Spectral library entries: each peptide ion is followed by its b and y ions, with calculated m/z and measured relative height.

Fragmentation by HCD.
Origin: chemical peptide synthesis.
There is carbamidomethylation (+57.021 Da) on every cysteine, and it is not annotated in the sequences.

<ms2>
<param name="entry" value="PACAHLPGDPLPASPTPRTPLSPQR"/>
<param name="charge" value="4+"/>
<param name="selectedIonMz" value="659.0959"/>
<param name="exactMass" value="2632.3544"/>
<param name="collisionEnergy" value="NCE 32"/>
<mz_values>752.915 460.208 650.308 668.870 502.279 704.389 625.354 169.097 919.409 175.119 857.984 508.735 537.224 809.457 1129.546 804.382 992.534 565.277 747.361 1016.462 915.497 662.025 741.364 576.828 269.116 745.384 400.165 649.322 329.128 402.695 487.262</mz_values>
<intensity_values>1.000 0.237 0.208 0.161 0.154 0.147 0.138 0.127 0.120 0.094 0.081 0.065 0.063 0.046 0.044 0.036 0.035 0.030 0.027 0.023 0.021 0.020 0.019 0.018 0.018 0.018 0.015 0.013 0.013 0.012 0.012</intensity_values>
<label>"y14++" "b9++" "b6" "y12++" "y14+++" "y13++" "y11++" "b2" "b9" "y1" "y16++" "b10++" "b5" "y15++" "b11" "b8" "y19++" "b11++" "b7" "b10" "y17++" "y19+++" "b15++" "y10++" "b5++" "b22+++" "b4" "b13++" "b3" "b8++" "y4"</label>
</ms2>

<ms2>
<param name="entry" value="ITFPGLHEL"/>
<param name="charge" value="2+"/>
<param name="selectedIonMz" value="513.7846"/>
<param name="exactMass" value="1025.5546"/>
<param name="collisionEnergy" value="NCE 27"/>
<mz_values>665.362 812.430 406.719 215.139 913.478 333.184 398.203 568.309 895.467 511.287 448.237 362.207 132.102 766.425 457.243 383.716 261.145 459.260</mz_values>
<intensity_values>1.000 0.585 0.348 0.305 0.219 0.190 0.089 0.081 0.015 0.014 0.007 0.007 0.006 0.006 0.006 0.005 0.004 0.003</intensity_values>
<label>"y6" "y7" "y7++" "b2" "y8" "y6++" "y3" "y5" "b8" "y4" "b8++" "b3" "y1" "b7" "y8++" "b7++" "y2" "b4"</label>
</ms2>

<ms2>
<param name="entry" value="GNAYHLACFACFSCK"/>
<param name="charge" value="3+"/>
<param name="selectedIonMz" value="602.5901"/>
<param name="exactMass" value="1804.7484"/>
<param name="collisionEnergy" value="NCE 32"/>
<mz_values>701.275 772.312 541.244 394.175 887.383 307.143 727.352 172.072 919.380 1150.448 351.141 147.113 656.315 1034.451 817.849 1079.411 1263.532 700.799 1105.488 543.231 444.195 782.331 243.109 364.180 517.729 271.126 386.659</mz_values>
<intensity_values>1.000 0.646 0.560 0.555 0.336 0.333 0.245 0.230 0.217 0.187 0.136 0.127 0.122 0.112 0.109 0.104 0.097 0.093 0.091 0.084 0.063 0.054 0.030 0.025 0.023 0.019 0.019</intensity_values>
<label>"y5" "y6" "y4" "y3" "b8" "y2" "b7" "b2" "y7" "y9" "y5++" "y1" "b6" "b9" "y13++" "y8" "y10" "y11++" "b10" "b5" "b8++" "y12++" "b3" "b7++" "b9++" "y4++" "y6++"</label>
</ms2>

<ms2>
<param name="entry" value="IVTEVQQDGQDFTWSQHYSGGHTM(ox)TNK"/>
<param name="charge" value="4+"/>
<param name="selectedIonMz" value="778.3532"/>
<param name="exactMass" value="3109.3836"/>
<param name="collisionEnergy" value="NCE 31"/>
<mz_values>213.160 825.360 875.884 732.320 1006.931 443.250 949.418 1156.985 314.207 1099.471 542.318 733.317 624.775 948.420 1221.014 610.286 1111.484 584.258 1248.543 861.388 147.113 798.436 261.156 1125.509 670.377 362.203 814.345 771.659 550.576 1070.961 556.245 633.281</mz_values>
<intensity_values>1.000 0.711 0.692 0.654 0.538 0.537 0.458 0.332 0.273 0.273 0.259 0.237 0.236 0.234 0.230 0.205 0.203 0.176 0.161 0.150 0.137 0.133 0.132 0.113 0.110 0.103 0.091 0.077 0.075 0.072 0.072 0.057</intensity_values>
<label>"b2" "y14++" "y15++" "y13++" "y17++" "b4" "y16++" "y20++" "b3" "y19++" "b5" "y19+++" "y11++" "y9" "y21++" "y5" "y10" "y15+++" "y11" "y8" "y1" "b7" "y2" "b19++" "b6" "y3" "y21+++" "y20+++" "y14+++" "y18++" "y10++" "y16+++"</label>
</ms2>

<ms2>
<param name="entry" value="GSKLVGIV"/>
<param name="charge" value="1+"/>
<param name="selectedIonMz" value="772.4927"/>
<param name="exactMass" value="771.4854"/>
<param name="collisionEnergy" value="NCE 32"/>
<mz_values>386.240 485.308 273.156 655.414 542.330 628.439 387.260 231.170 500.344 145.061 288.192 118.086</mz_values>
<intensity_values>1.000 0.589 0.363 0.347 0.272 0.045 0.024 0.020 0.018 0.017 0.014 0.007</intensity_values>
<label>"b4" "b5" "b3" "b7" "b6" "y6" "y4" "y2" "y5" "b2" "y3" "y1"</label>
</ms2>

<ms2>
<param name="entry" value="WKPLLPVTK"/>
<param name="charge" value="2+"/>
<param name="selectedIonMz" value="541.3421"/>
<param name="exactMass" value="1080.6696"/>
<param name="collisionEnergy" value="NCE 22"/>
<mz_values>767.503 315.182 384.255 444.282 448.302 638.402 557.366 670.450 248.160 147.113 834.524 895.598 935.571 525.318 468.289 412.234</mz_values>
<intensity_values>1.000 0.429 0.036 0.032 0.024 0.008 0.008 0.008 0.007 0.005 0.005 0.005 0.005 0.002 0.002 0.002</intensity_values>
<label>"y7" "b2" "y7++" "y4" "y8++" "b5" "y5" "y6" "y2" "y1" "b7" "y8" "b8" "b4" "b8++" "b3"</label>
</ms2>

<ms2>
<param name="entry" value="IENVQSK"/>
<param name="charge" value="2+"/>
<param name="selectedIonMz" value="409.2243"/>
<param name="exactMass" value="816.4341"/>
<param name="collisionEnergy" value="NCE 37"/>
<mz_values>234.145 362.203 575.315 147.113 704.357 243.134 461.272 357.177 456.245</mz_values>
<intensity_values>1.000 0.661 0.504 0.458 0.455 0.435 0.389 0.077 0.009</intensity_values>
<label>"y2" "y3" "y5" "y1" "y6" "b2" "y4" "b3" "b4"</label>
</ms2>